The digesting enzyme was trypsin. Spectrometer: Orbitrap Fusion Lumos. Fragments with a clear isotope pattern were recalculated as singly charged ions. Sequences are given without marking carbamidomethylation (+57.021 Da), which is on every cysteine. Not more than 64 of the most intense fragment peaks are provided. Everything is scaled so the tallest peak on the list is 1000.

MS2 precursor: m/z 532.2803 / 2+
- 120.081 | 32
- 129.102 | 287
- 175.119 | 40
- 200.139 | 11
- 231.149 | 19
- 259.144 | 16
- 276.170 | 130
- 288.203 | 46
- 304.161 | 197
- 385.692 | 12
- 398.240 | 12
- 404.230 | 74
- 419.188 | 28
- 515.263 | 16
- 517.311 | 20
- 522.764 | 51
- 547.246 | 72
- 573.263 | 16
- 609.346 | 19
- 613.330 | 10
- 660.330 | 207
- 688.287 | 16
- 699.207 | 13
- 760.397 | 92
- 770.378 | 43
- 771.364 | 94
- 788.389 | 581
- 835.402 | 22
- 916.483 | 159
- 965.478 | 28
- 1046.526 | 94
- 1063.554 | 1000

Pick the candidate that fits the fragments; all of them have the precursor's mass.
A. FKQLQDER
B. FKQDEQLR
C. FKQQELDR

It's A: FKQLQDER. Series b and y, matched ions: 11 for A, 7 for B and 6 for C.

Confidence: 0.99
Annotation: 120.081: F immonium | 175.119: y1+ | 259.144: b2-NH3+ | 276.170: b2+ | 304.161: y2+ | 385.692: y6-H2O++ | 404.230: b3+ | 419.188: y3+ | 517.311: b4+ | 547.246: y4+ | 660.330: y5+ | 760.397: b6+ | 770.378: y6-H2O+ | 771.364: y6-NH3+ | 788.389: y6+ | 916.483: y7+ | 1063.554: precursor+